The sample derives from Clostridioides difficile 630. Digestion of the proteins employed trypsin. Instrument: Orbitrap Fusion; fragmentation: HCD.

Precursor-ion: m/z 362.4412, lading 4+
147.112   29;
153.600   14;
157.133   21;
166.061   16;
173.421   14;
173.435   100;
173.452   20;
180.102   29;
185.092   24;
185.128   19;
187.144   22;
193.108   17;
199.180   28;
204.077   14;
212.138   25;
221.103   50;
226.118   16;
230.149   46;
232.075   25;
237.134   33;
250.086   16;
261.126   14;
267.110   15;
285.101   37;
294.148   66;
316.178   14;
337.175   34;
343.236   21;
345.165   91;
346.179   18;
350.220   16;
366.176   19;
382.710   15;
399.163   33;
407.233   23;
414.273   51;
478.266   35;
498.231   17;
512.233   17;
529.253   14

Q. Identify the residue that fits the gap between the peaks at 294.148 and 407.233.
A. A difference of 113.085 is observed; it matches leucine or isoleucine (L/I), residue mass 113.084.

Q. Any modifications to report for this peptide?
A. Yes. Mods: oxidation on M2 and oxidation on M11.

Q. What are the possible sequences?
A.
- HM[Oxidation]INKDTLAIM[Oxidation]K (prob. 99%)

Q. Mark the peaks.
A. 147.112 y1; 221.103 b2-CH4SO; 230.149 y2-CH4SO; 285.101 b2; 294.148 y2; 343.236 y3-CH4SO; 407.233 y3; 414.273 y4-CH4SO; 478.266 y4; 512.233 b4

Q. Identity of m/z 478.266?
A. It is y4 at m/z 478.266: the last 4 residues (AIMK), charge 1+.

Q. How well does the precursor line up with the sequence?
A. Calculated m/z 362.4415 implies an error of -0.9 ppm.

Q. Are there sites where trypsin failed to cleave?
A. Missed cleavages: 1; C-terminal to K5.